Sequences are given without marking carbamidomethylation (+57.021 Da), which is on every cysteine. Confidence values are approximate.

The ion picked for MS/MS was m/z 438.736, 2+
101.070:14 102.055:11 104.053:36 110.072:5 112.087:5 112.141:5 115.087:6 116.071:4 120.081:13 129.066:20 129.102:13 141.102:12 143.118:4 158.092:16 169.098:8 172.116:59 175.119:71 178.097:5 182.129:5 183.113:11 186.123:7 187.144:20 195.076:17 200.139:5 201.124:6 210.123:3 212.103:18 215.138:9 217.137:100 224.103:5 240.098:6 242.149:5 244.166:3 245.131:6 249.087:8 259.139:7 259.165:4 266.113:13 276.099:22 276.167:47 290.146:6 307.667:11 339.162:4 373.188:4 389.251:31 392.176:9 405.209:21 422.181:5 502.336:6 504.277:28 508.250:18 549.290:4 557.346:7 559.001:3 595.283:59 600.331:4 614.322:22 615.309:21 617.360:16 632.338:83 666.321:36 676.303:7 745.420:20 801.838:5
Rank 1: MIQVETR
Chance of being right: 99%
Close rivals: none
Mods: none
Theoretical neutral mass: 875.4535 Da
Intensity explained: 50%
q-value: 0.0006
Source protein: Large ribosomal subunit protein uL14 (rplN, S6A566)
Protein positions: 1-7
Measured neutral mass: 875.457 Da
Residues the ladder does not order: none
Fragment ions: 175.119 [y1], 276.167 [y2], 405.209 [y3], 504.277 [y4], 632.338 [y5], 745.420 [y6], 245.131 [b2], 373.188 [b3], 158.092 [y1-NH3], 259.139 [y2-NH3], 614.322 [y5-H2O], 615.309 [y5-NH3], 307.667 [y5-H2O^2+], 217.137 [a2], 242.149 [internal IQ], 101.070 [imm. Q], 102.055 [imm. E], 104.053 [imm. M], 112.087 [imm. R-NH3]

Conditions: The digest was prepared with trypsin. Mass spectrometer used: Q Exactive.